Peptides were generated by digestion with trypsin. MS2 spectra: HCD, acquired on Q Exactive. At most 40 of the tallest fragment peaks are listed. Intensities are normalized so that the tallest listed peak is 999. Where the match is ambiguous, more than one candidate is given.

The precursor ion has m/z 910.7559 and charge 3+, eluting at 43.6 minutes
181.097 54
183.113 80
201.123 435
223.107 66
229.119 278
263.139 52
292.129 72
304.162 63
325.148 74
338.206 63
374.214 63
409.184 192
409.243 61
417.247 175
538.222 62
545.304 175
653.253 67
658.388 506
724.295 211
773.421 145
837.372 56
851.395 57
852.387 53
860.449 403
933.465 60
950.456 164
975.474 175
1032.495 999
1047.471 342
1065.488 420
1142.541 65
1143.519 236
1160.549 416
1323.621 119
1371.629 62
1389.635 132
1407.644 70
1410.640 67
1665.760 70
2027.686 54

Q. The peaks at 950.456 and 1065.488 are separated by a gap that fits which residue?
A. Between the peaks lies a gap of 115.032, matching aspartate (D), for which the residue mass is 115.027.

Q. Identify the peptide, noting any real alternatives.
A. EVIADEHGVDPTGSYQGDSDLQLER
Confidence in the match: 99%

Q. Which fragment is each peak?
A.
  201.123 a2
  229.119 b2
  292.129 int. YQ
  304.162 y2
  409.184 int. HGVD
  417.247 y3
  545.304 y4
  658.388 y5
  773.421 y6
  851.395 b8
  860.449 y7
  950.456 b9
  975.474 y8
  1032.495 y9
  1047.471 b10-18
  1065.488 b10
  1142.541 y10-18
  1143.519 y10-17
  1160.549 y10
  1323.621 y11
  1389.635 b14-18
  1407.644 b14
  1410.640 y12
  1665.760 y15

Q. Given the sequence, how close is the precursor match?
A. Calculated m/z: 910.7545; error: +1.5 ppm.

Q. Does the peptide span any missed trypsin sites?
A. Zero.

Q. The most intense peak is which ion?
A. For m/z 1032.495, the assignment is y9: the last 9 residues (GDSDLQLER), charge 1+.